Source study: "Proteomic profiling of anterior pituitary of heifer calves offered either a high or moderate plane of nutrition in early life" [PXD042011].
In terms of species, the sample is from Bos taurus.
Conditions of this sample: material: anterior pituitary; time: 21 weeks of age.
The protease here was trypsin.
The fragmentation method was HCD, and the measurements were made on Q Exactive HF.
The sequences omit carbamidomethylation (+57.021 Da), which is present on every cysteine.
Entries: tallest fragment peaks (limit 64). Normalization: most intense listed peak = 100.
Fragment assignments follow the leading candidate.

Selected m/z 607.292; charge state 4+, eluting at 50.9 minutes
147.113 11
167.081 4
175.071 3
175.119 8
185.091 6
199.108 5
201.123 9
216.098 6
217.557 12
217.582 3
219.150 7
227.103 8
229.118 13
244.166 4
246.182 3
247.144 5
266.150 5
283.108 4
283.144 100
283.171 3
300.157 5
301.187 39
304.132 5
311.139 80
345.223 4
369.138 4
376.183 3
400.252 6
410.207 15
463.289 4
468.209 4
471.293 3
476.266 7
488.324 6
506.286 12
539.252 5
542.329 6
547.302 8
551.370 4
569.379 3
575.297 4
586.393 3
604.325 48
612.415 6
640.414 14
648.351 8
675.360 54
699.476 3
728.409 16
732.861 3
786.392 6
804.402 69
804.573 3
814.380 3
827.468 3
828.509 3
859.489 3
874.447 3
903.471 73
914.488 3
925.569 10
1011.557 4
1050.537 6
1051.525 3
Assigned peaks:
147.113  y(1)
244.166  y(2)
471.293  b(4)-NH3
488.324  b(4)
575.297  y(10)++
648.351  b(5)
874.447  b(7)
Peptide call: KFVLCPECENPETDLHVNPK [90%]
Mods: only the fixed ones
Elemental formula: C105H164N28O34S2
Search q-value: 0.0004
Neutral mass: 2425.139 Da
Likely interfering peptide: DSPSVWAAVPGK (2+, m/z 607.32): y(3) 301.187, y(4) 400.252, y(6) 542.329, y(7) 728.409, y(10) 1011.557